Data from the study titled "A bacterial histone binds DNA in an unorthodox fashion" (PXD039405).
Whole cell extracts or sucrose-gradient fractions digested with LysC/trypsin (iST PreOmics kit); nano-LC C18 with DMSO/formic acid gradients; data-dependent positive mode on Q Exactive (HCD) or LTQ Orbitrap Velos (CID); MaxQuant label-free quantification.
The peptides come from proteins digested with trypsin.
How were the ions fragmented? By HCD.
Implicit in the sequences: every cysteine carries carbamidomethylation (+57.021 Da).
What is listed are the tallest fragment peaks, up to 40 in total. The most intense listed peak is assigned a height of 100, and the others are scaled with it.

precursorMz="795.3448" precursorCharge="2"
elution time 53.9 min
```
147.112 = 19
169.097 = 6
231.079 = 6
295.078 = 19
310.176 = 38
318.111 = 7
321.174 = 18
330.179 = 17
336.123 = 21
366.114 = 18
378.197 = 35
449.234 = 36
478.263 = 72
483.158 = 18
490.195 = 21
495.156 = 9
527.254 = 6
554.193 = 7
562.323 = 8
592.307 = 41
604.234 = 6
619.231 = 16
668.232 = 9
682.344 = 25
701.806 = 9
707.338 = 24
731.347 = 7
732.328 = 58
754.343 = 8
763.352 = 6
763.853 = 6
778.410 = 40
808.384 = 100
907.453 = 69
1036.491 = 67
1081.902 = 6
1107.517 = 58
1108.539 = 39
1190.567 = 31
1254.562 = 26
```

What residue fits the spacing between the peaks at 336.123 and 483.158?
The two peaks differ by 147.035; this matches methionine (M) with oxidation, residue mass 147.035.

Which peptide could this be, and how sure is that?
  STM[+15.9949]M[+15.9949]AEVTDNPAYK [99%]

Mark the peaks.
- y1, 147.112
- y2, 310.176
- y4, 478.263
- y5, 592.307
- y6, 707.338
- y7, 808.384
- y8, 907.453
- y9, 1036.491
- y10, 1107.517
- y11, 1254.562
- b3, 336.123
- b4, 483.158
- b5, 554.193
- y11-CH4SO, 1190.567
- b3-H2O, 318.111
- b5-CH4SO, 490.195
- PA internal, 169.097
- M[+15.9949]M[+15.9949] internal, 295.078
- M[+15.9949]M[+15.9949]A internal, 366.114
- M[+15.9949]M[+15.9949]AE internal, 495.156

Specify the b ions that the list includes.
b3, b4 and b5.